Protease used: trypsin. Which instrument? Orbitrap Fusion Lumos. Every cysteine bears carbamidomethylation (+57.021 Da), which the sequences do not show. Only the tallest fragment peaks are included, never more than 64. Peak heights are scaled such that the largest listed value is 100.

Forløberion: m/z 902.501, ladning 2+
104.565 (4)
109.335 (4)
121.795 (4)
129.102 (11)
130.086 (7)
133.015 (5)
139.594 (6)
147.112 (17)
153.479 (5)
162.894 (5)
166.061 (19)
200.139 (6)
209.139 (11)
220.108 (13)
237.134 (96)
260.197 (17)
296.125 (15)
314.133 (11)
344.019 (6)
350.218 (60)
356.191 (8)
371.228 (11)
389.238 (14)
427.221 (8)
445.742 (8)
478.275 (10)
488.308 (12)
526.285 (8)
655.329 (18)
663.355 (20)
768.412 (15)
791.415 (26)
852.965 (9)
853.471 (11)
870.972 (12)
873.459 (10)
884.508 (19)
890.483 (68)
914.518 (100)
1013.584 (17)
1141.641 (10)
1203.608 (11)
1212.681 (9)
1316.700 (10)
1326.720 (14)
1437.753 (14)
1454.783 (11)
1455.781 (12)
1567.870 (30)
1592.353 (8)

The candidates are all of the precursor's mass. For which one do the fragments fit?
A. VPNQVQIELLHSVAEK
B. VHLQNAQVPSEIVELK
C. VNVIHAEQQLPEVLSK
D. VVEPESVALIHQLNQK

B, peptide VHLQNAQVPSEIVELK. Per candidate, the matched b and y ions number 2 for A, 21 for B, 2 for C and 2 for D.

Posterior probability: 99%
Peak identities: y1 (147.112), y2 (260.197), y3 (389.238), y4 (488.308), y8 (914.518), y9 (1013.584), y10 (1141.641), y11 (1212.681), y12 (1326.720), y13 (1454.783), y14 (1567.870), y15++ (852.965), b2 (237.134), b3 (350.218), b4 (478.275), b6 (663.355), b7 (791.415), b8 (890.483), b8++ (445.742), b11 (1203.608), b12 (1316.700), y1-H2O (129.102), y1-NH3 (130.086), y3-H2O (371.228), y13-NH3 (1437.753), b8-NH3 (873.459), a2 (209.139), internal PSE-H2O (296.125), internal PSE (314.133), internal LQN (356.191), internal PSEI (427.221), internal PSEIV (526.285), internal PSEIVE (655.329), y15++ M+1 (853.471), y13 M+1 (1455.781)